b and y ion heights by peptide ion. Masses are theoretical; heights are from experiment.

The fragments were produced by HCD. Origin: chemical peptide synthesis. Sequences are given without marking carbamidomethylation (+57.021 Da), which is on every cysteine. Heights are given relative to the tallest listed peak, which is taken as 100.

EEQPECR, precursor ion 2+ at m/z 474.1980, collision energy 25
BEGIN PEAKS
175.119 ... 6% [y1]
259.092 ... 6% [b2]
281.126 ... 24% [y4(2+)]
335.150 ... 11% [y2]
345.155 ... 4% [y5(2+)]
387.151 ... 5% [b3]
464.192 ... 6% [y3]
561.245 ... 100% [y4]
689.304 ... 15% [y5]
END PEAKS

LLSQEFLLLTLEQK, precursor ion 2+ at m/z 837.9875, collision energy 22
BEGIN PEAKS
147.113 ... 19% [y1]
227.175 ... 73% [b2]
275.171 ... 29% [y2]
314.207 ... 14% [b3]
404.214 ... 60% [y3]
442.266 ... 17% [b4]
517.298 ... 53% [y4]
571.309 ... 38% [b5]
617.358 ... 2% [y10(2+)]
618.346 ... 100% [y5]
681.387 ... 12% [y11(2+)]
718.377 ... 37% [b6]
724.903 ... 43% [y12(2+)]
731.430 ... 89% [y6]
781.445 ... 8% [y13(2+)]
831.461 ... 47% [b7]
844.514 ... 78% [y7]
944.545 ... 37% [b8]
957.598 ... 47% [y8]
1057.629 ... 23% [b9]
1104.666 ... 54% [y9]
1158.677 ... 13% [b10]
1233.709 ... 31% [y10]
1271.761 ... 4% [b11]
1361.767 ... 9% [y11]
1400.804 ... 4% [b12]
1448.800 ... 41% [y12]
END PEAKS

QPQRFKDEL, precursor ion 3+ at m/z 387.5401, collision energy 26
BEGIN PEAKS
132.102 ... 46% [y1]
226.119 ... 3% [b2]
261.145 ... 2% [y2]
329.177 ... 6% [b5(2+)]
393.224 ... 3% [b6(2+)]
404.222 ... 24% [y6(2+)]
450.738 ... 18% [b7(2+)]
468.251 ... 8% [y7(2+)]
504.266 ... 6% [y4]
515.259 ... 100% [b8(2+)]
516.777 ... 27% [y8(2+)]
651.335 ... 4% [y5]
657.347 ... 29% [b5]
807.436 ... 2% [y6]
END PEAKS

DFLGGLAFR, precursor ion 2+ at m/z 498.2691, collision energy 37
BEGIN PEAKS
175.119 ... 15% [y1]
263.103 ... 29% [b2]
322.187 ... 4% [y2]
393.224 ... 9% [y3]
506.309 ... 4% [y4]
563.330 ... 16% [y5]
620.352 ... 100% [y6]
733.436 ... 48% [y7]
END PEAKS

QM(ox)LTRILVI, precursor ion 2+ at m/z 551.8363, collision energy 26
BEGIN PEAKS
132.102 ... 64% [y1]
231.170 ... 84% [y2]
276.101 ... 23% [b2]
380.213 ... 35% [b6(2+)]
436.755 ... 89% [b7(2+)]
486.289 ... 100% [b8(2+)]
613.440 ... 11% [y5]
646.334 ... 5% [b5]
714.487 ... 31% [y6]
759.418 ... 14% [b6]
827.571 ... 72% [y7]
872.502 ... 63% [b7]
971.571 ... 26% [b8]
974.607 ... 8% [y8]
END PEAKS

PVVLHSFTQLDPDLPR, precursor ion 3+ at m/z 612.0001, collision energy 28
BEGIN PEAKS
175.119 ... 5% [y1]
197.128 ... 20% [b2]
272.172 ... 9% [y2]
273.674 ... 3% [b5(2+)]
296.197 ... 5% [b3]
299.171 ... 33% [y5(2+)]
317.190 ... 4% [b6(2+)]
356.685 ... 8% [y6(2+)]
385.256 ... 15% [y3]
390.724 ... 5% [b7(2+)]
441.248 ... 3% [b8(2+)]
500.283 ... 7% [y4]
505.277 ... 28% [b9(2+)]
546.340 ... 5% [b5]
561.819 ... 6% [b10(2+)]
597.336 ... 100% [y5]
619.332 ... 33% [b11(2+)]
633.372 ... 5% [b6]
712.362 ... 32% [y6]
713.360 ... 14% [y12(2+)]
780.440 ... 5% [b7]
819.436 ... 14% [y14(2+)]
825.446 ... 21% [y7]
868.970 ... 5% [y15(2+)]
881.488 ... 7% [b8]
953.505 ... 5% [y8]
1009.547 ... 11% [b9]
1237.658 ... 7% [b11]
END PEAKS

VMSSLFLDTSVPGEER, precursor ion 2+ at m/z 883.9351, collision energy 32
BEGIN PEAKS
175.119 ... 11% [y1]
231.116 ... 17% [b2]
304.162 ... 16% [y2]
318.148 ... 5% [b3]
405.180 ... 3% [b4]
490.226 ... 1% [y4]
518.264 ... 6% [b5]
587.278 ... 100% [y5]
665.333 ... 4% [b6]
686.347 ... 15% [y6]
773.379 ... 22% [y7]
874.427 ... 52% [y8]
893.444 ... 1% [b8]
989.453 ... 60% [y9]
994.491 ... 1% [b9]
1102.537 ... 56% [y10]
1249.606 ... 63% [y11]
1362.690 ... 9% [y12]
1449.722 ... 6% [y13]
1536.754 ... 13% [y14]
1667.795 ... 1% [y15]
END PEAKS

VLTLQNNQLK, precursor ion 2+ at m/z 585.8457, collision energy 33
BEGIN PEAKS
147.113 ... 11% [y1]
213.160 ... 53% [b2]
260.197 ... 7% [y2]
314.207 ... 23% [b3]
372.704 ... 6% [y6(2+)]
388.255 ... 4% [y3]
427.292 ... 1% [b4]
429.246 ... 9% [y7(2+)]
479.769 ... 6% [y8(2+)]
502.298 ... 9% [y4]
536.311 ... 3% [y9(2+)]
555.350 ... 1% [b5]
616.341 ... 35% [y5]
744.400 ... 59% [y6]
857.484 ... 37% [y7]
911.495 ... 1% [b8]
958.532 ... 100% [y8]
1071.616 ... 7% [y9]
END PEAKS